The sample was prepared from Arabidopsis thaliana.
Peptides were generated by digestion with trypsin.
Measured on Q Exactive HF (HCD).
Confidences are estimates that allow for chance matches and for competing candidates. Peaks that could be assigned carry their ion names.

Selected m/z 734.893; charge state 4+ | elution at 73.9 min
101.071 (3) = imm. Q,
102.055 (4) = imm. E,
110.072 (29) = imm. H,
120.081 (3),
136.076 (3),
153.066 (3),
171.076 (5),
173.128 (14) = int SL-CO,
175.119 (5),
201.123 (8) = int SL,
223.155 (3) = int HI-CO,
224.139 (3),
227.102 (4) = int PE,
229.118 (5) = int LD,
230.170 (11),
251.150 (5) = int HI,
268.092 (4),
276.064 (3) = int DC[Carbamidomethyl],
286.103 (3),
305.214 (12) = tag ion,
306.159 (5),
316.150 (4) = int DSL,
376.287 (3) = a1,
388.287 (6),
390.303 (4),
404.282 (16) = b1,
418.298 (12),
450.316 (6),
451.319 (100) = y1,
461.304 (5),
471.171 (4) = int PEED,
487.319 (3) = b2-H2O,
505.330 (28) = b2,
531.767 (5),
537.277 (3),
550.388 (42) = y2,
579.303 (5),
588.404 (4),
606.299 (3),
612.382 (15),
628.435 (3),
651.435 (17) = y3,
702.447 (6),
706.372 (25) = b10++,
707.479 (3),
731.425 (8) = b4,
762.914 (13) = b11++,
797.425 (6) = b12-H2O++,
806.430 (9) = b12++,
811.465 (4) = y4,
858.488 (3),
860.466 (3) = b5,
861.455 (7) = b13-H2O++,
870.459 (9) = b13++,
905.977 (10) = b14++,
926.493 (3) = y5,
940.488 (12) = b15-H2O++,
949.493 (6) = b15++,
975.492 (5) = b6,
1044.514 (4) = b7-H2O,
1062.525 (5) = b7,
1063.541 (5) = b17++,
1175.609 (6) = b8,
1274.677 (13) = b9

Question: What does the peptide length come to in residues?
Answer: A total of 21 residues.

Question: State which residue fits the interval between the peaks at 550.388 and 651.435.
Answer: A gap of 101.047 fits threonine (T), residue mass 101.048.

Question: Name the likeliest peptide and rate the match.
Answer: [TMTpro]-VTPEEDSLVHISQASLDC[Carbamidomethyl]TVK[TMTpro] (prob. 99%)

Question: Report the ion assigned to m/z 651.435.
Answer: m/z 651.435 = y3; the last 3 residues (TVK), charge 1+.

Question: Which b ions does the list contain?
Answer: b1, b2, b4, b5, b6, b7, b8, b9, b10, b11, b12, b13, b14, b15 and b17.

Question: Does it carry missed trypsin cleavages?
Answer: Zero missed sites.